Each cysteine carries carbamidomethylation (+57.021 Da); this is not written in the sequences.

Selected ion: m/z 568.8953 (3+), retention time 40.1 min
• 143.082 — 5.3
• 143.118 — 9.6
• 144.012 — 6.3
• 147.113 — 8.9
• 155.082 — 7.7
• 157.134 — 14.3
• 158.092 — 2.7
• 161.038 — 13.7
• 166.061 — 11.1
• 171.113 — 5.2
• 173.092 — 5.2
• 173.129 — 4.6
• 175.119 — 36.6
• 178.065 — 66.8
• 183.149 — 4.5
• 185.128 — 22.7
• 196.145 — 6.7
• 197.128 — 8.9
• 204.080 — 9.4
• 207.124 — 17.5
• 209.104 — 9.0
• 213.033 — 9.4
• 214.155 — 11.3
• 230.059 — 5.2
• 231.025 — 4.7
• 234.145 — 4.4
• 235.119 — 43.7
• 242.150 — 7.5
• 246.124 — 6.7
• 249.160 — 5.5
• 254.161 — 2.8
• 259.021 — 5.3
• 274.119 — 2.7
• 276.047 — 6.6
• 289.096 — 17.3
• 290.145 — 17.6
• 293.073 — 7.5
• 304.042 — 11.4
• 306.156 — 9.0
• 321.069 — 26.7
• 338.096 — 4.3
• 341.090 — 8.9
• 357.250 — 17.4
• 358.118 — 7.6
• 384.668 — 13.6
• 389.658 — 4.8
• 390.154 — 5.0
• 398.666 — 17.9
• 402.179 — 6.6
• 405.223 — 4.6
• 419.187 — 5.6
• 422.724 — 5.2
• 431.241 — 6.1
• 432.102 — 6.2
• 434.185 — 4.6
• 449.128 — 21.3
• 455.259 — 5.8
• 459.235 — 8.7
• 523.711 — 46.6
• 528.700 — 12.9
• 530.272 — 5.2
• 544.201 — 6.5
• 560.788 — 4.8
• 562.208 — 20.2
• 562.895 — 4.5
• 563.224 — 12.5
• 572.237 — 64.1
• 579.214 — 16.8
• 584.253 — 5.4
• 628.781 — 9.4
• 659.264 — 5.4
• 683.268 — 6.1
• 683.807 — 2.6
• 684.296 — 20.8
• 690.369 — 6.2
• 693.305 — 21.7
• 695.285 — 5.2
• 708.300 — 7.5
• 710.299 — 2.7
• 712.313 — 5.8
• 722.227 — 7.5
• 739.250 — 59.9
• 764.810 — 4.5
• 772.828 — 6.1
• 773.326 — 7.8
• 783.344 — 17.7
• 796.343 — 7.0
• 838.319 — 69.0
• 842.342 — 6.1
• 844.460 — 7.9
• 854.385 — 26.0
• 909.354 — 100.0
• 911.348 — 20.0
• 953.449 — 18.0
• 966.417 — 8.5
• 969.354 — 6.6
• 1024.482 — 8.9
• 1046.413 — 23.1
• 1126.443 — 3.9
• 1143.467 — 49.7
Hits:
1) CCQLPHAVCCEDR (prob. 99%)
Formula: C65H105N23O23S4 | Monoisotopic mass: 1703.6637 Da | Mass error: +0.2 ppm | Backbone bonds with an ion: 12 of 12 | Species: Homo sapiens | Neutral mass: 1703.664 Da | Stretches of unproven order: none
Fragment assignments: AV-CO internal at 143.118; y1-NH3 at 158.092; AV internal at 171.113; y1 at 175.119; PH-CO internal at 207.124; HA internal at 209.104; QL-CO internal at 214.155; PH internal at 235.119; QL internal at 242.150; CQ internal at 289.096; y2 at 290.145; a2 at 293.073; PHA internal at 306.156; b2 at 321.069; b6-H2O 2+ at 389.658; b6-NH3 2+ at 390.154; b6 2+ at 398.666; CQL internal at 402.179; PHAV internal at 405.223; y3 at 419.187; b3-NH3 at 432.102; b7 2+ at 434.185; b3 at 449.128; y8 2+ at 523.711; b4-H2O at 544.201; b4 at 562.208; parent-H2O 3+ at 562.895; parent-NH3 3+ at 563.224; y9 2+ at 572.237; y4 at 579.214; y10 2+ at 628.781; b5 at 659.264; y11-H2O 2+ at 683.807; y11-NH3 2+ at 684.296; y5-NH3 at 722.227; y5 at 739.250; y12 2+ at 772.828; y12 2+ isotope at 773.326; y6 at 838.319; y7 at 909.354; b8 at 966.417; y8 at 1046.413; y9 at 1143.467

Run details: The analysed material came from Homo sapiens. Conditions of this sample: material: cells; genotype: wild type EGFR; extract: EGFR immunoprecipitate; method: AP-MS, Q Exactive. Tandem mass spectra were obtained by HCD.